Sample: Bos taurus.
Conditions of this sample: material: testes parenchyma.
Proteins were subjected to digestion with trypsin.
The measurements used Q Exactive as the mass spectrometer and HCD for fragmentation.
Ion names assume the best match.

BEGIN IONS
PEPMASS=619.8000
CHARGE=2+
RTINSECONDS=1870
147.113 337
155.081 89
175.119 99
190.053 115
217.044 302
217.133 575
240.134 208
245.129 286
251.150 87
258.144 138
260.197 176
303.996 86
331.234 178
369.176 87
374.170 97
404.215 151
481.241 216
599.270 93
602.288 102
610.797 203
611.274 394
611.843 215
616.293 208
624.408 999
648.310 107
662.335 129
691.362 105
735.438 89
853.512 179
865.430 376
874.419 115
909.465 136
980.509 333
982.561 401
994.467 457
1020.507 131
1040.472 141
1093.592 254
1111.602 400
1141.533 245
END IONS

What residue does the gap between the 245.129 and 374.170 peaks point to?
The interval measures 129.041 and matches glutamate (E), residue mass 129.043.

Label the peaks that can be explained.
147.11: y1
404.22: y4
691.36: y7
865.43: y9
994.47: y10
1141.53: y11
245.13: b2
374.17: b3
258.14: y2-H2O
217.13: a2
610.80: precursor-H2O(2+)

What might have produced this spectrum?
PFESSSSIGAEK
Match probability: 99%

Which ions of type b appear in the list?
b2 and b3.

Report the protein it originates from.
Pericentriolar material 1 (PCM1, A0A3Q1LX22), residues 1313 to 1324.

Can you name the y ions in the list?
y1, y4, y7, y9, y10 and y11.